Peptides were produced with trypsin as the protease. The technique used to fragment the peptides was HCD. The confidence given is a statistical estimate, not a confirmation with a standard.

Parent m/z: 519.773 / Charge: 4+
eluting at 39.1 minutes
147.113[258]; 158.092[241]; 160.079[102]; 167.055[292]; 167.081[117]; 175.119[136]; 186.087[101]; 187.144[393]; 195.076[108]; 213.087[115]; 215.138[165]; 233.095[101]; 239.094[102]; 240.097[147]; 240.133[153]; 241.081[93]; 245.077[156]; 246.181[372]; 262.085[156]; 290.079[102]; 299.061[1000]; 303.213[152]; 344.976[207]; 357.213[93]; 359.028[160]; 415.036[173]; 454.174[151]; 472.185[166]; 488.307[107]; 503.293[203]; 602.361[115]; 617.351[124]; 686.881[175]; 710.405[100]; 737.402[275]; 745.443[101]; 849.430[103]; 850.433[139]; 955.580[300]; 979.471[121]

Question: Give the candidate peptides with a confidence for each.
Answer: QEMTLTC[Carbamidomethyl]EKPIKELEVK, 0.99

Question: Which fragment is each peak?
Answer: 147.113 [y1], 240.097 [b2-H2O], 241.081 [b2-NH3], 246.181 [y2], 357.213 [y3-H2O], 472.185 [b4-H2O], 488.307 [y4], 617.351 [y5], 686.881 [y11 2+], 710.405 [internal-PIKELE], 737.402 [y12 2+], 745.443 [y6], 955.580 [y8]

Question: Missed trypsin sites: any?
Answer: Missed cleavages: 1; C-terminal to K12.

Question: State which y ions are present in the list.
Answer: y1, y2, y4, y5, y6, y8, y11 and y12.

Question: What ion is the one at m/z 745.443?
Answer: m/z 745.443 is assigned as y6, that is, the last 6 residues (KELEVK), charge 1+.